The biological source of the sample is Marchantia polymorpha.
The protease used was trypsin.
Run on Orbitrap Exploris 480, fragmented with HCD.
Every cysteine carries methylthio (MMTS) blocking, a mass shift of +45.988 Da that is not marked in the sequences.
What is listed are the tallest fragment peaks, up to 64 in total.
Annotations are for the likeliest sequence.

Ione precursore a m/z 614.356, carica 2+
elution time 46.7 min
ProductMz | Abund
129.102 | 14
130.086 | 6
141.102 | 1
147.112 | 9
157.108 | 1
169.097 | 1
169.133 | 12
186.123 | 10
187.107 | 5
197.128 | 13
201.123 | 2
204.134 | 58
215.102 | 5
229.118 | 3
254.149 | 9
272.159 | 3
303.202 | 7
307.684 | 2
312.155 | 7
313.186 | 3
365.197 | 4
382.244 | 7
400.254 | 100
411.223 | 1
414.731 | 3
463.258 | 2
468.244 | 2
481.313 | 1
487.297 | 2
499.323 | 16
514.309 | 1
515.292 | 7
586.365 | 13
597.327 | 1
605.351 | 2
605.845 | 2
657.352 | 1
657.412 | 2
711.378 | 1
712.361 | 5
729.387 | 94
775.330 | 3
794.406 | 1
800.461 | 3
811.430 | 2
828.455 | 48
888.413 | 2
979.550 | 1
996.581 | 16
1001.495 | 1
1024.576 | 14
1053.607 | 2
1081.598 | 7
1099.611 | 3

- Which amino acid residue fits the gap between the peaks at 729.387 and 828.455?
  The distance between the peaks is 99.068, which fits the residue mass of valine (V), 99.068.

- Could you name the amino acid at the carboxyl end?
  Lysine [K].

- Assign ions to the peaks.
  147.112 is y1+, 204.134 is y2+, 303.202 is y3+, 400.254 is y4+, 499.323 is y5+, 515.292 is b5+, 307.684 is b6++, 729.387 is b7+, 365.197 is b7++, 828.455 is b8+, 414.731 is b8++, 463.258 is b9++, 1024.576 is b10+, 1081.598 is b11+, 129.102 is y1-H2O+, 130.086 is y1-NH3+, 186.123 is y2-H2O+, 187.107 is y2-NH3+, 382.244 is y4-H2O+, 711.378 is b7-H2O+, 712.361 is b7-NH3+, 811.430 is b8-NH3+, 487.297 is a5+, 800.461 is a8+, 996.581 is a10+, 1053.607 is a11+, 605.351 is parent-H2O++, 605.845 is parent-NH3++, 169.133 is VP-CO internal, 197.128 is VP internal, 201.123 is SI internal, 215.102 is VD internal, 254.149 is PVG internal, 312.155 is DVP internal, 411.223 is VDVP internal

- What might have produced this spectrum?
  RTGSIVDVPVGK [99%]